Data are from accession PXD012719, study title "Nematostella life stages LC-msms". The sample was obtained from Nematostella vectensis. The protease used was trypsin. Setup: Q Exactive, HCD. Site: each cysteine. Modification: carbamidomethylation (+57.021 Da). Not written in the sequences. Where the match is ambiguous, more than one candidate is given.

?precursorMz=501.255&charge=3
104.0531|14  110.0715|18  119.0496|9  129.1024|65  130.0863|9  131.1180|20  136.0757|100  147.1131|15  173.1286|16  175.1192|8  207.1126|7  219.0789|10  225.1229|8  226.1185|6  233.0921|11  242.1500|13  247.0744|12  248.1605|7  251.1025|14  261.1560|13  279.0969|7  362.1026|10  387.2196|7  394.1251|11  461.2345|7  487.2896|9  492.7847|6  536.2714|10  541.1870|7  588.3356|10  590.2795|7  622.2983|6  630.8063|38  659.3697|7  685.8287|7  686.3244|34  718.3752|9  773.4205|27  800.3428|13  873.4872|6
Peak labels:
m/z 147.11: y1
m/z 261.16: y2
m/z 461.23: y4
m/z 590.28: y5
m/z 718.38: y6
m/z 630.81: y11++
m/z 242.15: b2
m/z 129.10: y1-H2O
m/z 130.09: y1-NH3
m/z 536.27: y9-NH3++
m/z 622.30: y11-NH3++
m/z 685.83: y12-H2O++
m/z 686.32: y12-NH3++
m/z 225.12: b2-NH3
Best candidate: LQGDQELKEAENK (0.99)
PTMs: none | Elemental formula: C62H104N18O25 | Share of listed intensity explained: 39% | Bonds covered: 6 of 12 | Source protein: phosphoenolpyruvate mutase (NEMVEDRAFT_v1g189422, A7SG07) | Order not shown by the fragments: L1-Q2, G3-L7, A10-E11